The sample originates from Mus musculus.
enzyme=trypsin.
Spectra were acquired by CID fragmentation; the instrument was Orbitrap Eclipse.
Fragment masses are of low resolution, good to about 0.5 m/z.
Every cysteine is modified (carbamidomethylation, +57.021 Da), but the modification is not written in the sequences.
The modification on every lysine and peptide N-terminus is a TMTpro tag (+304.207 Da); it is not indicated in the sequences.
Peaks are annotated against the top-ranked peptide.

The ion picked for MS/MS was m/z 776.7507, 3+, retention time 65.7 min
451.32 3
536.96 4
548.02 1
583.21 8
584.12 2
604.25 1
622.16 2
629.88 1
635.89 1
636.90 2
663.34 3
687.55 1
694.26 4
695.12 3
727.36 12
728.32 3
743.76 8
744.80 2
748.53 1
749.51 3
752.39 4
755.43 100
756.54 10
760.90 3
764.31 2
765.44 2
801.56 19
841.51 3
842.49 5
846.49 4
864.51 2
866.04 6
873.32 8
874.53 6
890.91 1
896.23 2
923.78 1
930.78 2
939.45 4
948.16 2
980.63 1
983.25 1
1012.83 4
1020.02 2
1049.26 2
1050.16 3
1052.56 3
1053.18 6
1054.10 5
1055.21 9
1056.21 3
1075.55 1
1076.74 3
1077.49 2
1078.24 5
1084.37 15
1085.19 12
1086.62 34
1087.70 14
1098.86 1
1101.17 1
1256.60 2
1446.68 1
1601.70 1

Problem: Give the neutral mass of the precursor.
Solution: With 1.00728 as the proton mass, (m/z − 1.00728) × 3 = 2327.230 Da.

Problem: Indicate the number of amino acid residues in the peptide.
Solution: Residues: 11.

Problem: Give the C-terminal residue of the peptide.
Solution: Lysine, K.

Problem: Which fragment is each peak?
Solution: y1+ (451.32), b4++ (536.96), b2+ (583.21), b2+ isotope (584.12), b6++ (694.26), y3+ (727.36), y3+ isotope (728.32), b7++ (743.76), b8++ (801.56), y4+ (842.49), b9++ (866.04), y9++ (873.32), b10++ (939.45), y6-H2O+ (1052.56), y7+ (1256.60)

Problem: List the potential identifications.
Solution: YDGKWEVDEM[+15.9949]K
Certainty: 0.99

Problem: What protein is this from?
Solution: Calnexin (Canx, P35564), residues 101 to 111.

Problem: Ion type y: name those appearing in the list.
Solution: y1, y3, y4, y7 and y9.